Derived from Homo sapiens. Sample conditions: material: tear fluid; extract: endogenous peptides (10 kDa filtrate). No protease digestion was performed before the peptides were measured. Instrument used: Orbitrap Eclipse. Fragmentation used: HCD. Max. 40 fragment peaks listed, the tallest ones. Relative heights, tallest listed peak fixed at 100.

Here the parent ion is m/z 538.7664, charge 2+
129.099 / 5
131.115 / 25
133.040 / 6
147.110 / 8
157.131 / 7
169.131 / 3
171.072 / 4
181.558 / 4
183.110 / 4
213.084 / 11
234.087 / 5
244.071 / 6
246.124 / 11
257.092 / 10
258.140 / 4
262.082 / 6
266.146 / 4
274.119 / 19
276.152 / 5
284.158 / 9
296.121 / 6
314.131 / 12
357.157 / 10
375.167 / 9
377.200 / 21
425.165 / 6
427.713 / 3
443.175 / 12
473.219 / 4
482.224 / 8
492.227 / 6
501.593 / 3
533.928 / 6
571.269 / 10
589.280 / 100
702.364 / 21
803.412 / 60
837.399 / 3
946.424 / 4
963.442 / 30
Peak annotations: 147.110 y1; 276.152 y2; 377.200 y3; 492.227 y4; 589.280 y5; 702.364 y6; 803.412 y7; 963.442 y8; 482.224 y8(2+); 274.119 b2; 375.167 b3; 258.140 y2-H2O; 571.269 y5-H2O; 946.424 y8-NH3; 473.219 y8-H2O(2+); 357.157 b3-H2O; 246.124 a2; 213.084 internal PD; 234.087 internal C(+57.02)T-CO; 262.082 internal C(+57.02)T; 296.121 internal PDT-H2O; 314.131 internal PDT; 443.175 internal PDTE
Match: IC(+57.02)TLPDTEK
Conf.: 99%
PTMs: carbamidomethylation on C2 | Chemical formula: C45H77N11O17S | Monoisotopic mass: 1075.5220 Da | Error: -3.4 ppm | Matched intensity: 78% | Backbone bonds with an ion: 8 of 8 | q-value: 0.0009 | Protein's organism: Bos taurus